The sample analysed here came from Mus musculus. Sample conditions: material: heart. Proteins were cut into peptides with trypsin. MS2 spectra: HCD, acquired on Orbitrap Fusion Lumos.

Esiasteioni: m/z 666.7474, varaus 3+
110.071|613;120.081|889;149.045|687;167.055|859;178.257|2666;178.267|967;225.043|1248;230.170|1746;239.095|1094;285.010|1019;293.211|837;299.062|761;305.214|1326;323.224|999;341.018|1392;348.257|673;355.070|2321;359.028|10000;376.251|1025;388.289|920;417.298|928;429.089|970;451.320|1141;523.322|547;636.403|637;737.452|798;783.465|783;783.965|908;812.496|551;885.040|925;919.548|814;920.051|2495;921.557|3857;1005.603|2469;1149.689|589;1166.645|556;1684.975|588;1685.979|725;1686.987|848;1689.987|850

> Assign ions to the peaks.
imm F (120.081); intact tag (305.214); a1 (348.257); b1 (376.251); y4^2 (417.298); y1 (451.320); b2 (523.322); b3 (636.403); b4 (737.452)

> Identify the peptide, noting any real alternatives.
(tmtpro)-AFLTLAEDILRK(tmtpro)
Probability: 99%